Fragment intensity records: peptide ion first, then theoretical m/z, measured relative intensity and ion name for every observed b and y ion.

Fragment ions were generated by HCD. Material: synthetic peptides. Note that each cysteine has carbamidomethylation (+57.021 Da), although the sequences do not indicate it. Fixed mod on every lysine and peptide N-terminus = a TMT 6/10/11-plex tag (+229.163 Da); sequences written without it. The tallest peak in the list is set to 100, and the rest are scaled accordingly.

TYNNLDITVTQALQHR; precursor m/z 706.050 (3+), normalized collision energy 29
175.119	12	y1
312.178	13	y2
427.236	20	y7^2+
440.236	19	y3
476.770	7	y8^2+
494.281	6	b2
527.294	15	y9^2+
553.320	26	y4
583.836	11	y10^2+
608.324	13	b3
624.358	48	y5
697.891	5	y12^2+
722.367	46	b4
752.416	39	y6
835.451	22	b5
853.464	100	y7
950.478	84	b6
952.532	39	y8
1053.580	40	y9
1063.562	26	b7
1164.610	19	b8
1166.664	6	y10
1263.678	4	b9
1281.691	10	y11

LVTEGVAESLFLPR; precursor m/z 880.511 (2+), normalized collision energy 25
175.119	23	y1
272.172	42	y2
343.254	100	b1
385.256	14	y3
442.323	85	b2
532.324	7	y4
543.370	27	b3
645.408	5	y5
672.413	46	b4
729.434	12	b5
732.440	36	y6
828.503	23	b6
861.483	7	y7
899.540	9	b7
932.520	19	y8
1028.583	20	b8
1031.588	5	y9
1088.610	40	y10
1115.615	3	b9
1217.652	5	y11
1228.699	3	b10
1318.700	16	y12
1375.767	3	b11
1417.769	10	y13
1488.851	2	b12

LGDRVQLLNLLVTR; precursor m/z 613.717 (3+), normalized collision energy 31
175.119	60	y1
336.206	40	b4^2+
515.303	40	b3
619.875	40	b9^2+
662.925	60	y11^2+
676.417	80	b10^2+
715.446	40	y6
732.959	100	b11^2+
748.949	20	y13^2+
782.493	60	b12^2+
828.530	40	y7
833.017	40	b13^2+

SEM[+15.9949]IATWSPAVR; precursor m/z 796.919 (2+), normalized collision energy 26
175.119	100	y1
317.202	29	b1
442.277	43	y4
446.245	71	b2
529.309	43	y5
593.280	29	b3
706.364	29	b4
715.389	43	y6
777.401	29	b5
816.436	29	y7
878.449	29	b6
887.473	71	y8
1000.557	43	y9
1064.528	29	b7
1147.593	29	y10
1151.560	57	b8
1418.719	29	b11

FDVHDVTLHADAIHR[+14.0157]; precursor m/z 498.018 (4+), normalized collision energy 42
163.600	2	y2^2+
189.135	30	y1
255.661	1	y4^2+
326.194	12	y2
364.700	17	b4^2+
377.239	9	b1
417.222	14	y7^2+
422.214	77	b5^2+
439.278	7	y3
466.913	1	y12^3+
471.748	12	b6^2+
473.764	1	y8^2+
492.266	100	b2
493.919	1	b11^3+
510.315	24	y4
522.272	9	b7^2+
578.814	2	b8^2+
591.334	31	b3
625.342	19	y5
647.343	1	b9^2+
696.379	22	y6
728.393	3	b4
740.375	1	b11^2+
833.438	7	y7
843.420	4	b5
946.522	1	y8
1047.569	1	y9

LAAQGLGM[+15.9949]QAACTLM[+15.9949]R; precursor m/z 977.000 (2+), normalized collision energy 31
175.119	33	y1
343.254	100	b1
414.291	100	b2
485.328	83	b3
613.387	83	b4
670.409	50	b5
783.493	67	b6
840.514	33	b7
1257.682	17	b11

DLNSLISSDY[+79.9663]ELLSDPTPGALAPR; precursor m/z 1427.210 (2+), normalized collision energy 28
272.172	14	y2
343.209	7	y3
345.197	9	b1
456.293	3	y4
458.281	4	b2
527.330	2	y5
572.324	5	b3
659.356	4	b4
681.404	16	y7
772.440	9	b5
879.505	100	y9
885.524	21	b6
972.556	5	b7
994.532	5	y10
1059.588	2	b8
1081.564	7	y11
1174.615	7	b9
1194.648	3	y12
1307.732	2	y13
1679.804	1	y15
1772.856	1	b13
1974.915	3	b15

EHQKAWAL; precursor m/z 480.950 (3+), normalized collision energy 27
132.102	10	y1
203.139	15	y2
248.639	4	b2^2+
312.669	15	b3^2+
359.213	4	b1
389.218	6	y3
491.298	44	b4^2+
496.272	19	b2
526.816	100	b5^2+
619.856	38	b6^2+
655.375	25	b7^2+
817.513	4	y5

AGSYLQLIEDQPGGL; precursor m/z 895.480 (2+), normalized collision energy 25
189.123	1	y2
246.145	3	y3
343.198	100	y4
471.256	3	y5
586.283	1	y6
608.324	3	b4
715.326	2	y7
721.408	5	b5
828.410	1	y8
849.467	14	b6
962.551	17	b7
1075.635	19	b8
1204.677	9	b9
1319.704	9	b10
1447.763	31	b11

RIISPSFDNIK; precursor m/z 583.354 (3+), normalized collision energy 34
193.639	3	b1^2+
250.181	2	b2^2+
306.723	3	b3^2+
350.239	8	b4^2+
376.276	63	y1
386.271	3	b1
398.766	2	b5^2+
442.282	15	b6^2+
489.360	22	y2
499.355	4	b2
515.816	11	b7^2+
525.295	5	y7^2+
568.811	1	y8^2+
573.329	100	b8^2+
603.403	38	y3
612.439	3	b3
630.351	35	b9^2+
686.893	9	b10^2+
699.471	4	b4
718.430	19	y4
865.498	4	y5
883.556	6	b6
952.530	3	y6
1049.583	2	y7
1145.652	3	b8
1259.695	2	b9

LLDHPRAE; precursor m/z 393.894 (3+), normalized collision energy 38
148.060	3	y1
219.098	2	y2
236.629	3	y4^2+
305.159	3	y5^2+
343.254	37	b1
354.716	4	b4^2+
375.199	10	y3
456.338	22	b2
472.251	100	y4
571.365	84	b3
609.310	7	y5
708.424	2	b4
724.337	2	y6

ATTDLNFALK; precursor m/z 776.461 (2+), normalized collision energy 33
301.207	59	b1
376.276	100	y1
402.255	29	b2
489.360	45	y2
503.303	13	b3
560.397	34	y3
618.330	87	b4
707.465	19	y4
731.414	17	b5
821.508	18	y5
845.457	22	b6
934.592	29	y6
992.525	14	b7
1049.619	7	y7
1063.562	19	b8
1150.667	7	y8
1176.646	12	b9
1251.715	11	y9